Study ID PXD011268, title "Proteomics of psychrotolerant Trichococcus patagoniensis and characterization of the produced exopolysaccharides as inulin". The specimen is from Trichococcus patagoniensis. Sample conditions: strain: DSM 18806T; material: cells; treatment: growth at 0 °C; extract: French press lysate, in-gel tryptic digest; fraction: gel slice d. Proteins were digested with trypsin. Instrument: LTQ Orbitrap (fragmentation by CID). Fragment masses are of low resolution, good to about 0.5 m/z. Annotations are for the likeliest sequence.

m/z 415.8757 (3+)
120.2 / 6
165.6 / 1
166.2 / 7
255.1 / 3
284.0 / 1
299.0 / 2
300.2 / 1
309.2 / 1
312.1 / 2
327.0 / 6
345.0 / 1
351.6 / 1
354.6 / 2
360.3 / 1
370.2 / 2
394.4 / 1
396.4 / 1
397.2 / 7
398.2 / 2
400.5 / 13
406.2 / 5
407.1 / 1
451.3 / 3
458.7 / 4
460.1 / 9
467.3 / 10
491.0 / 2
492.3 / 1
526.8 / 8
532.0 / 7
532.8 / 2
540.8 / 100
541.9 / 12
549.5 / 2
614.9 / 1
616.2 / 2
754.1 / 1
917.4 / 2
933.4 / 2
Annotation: 120.2 is imm F; 166.2 is y1; 255.1 is y4-H2O^2; 299.0 is a2; 327.0 is b2; 400.5 is b6-H2O^2; 451.3 is y7-H2O^2; 460.1 is y7^2; 467.3 is b7^2; 532.0 is b8-H2O^2; 540.8 is b8^2
Proposed sequence: YYVHRVDFF (almost certain)
PTMs: none
Formula: C62H80N14O14
Calculated monoisotopic mass: 1244.5978 Da
Share of listed intensity explained: 71%
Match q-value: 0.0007
Source protein: Galactose mutarotase-like enzyme (C8U37_10823, A0A2T5IKV4)
Order not shown by the fragments: V3-D7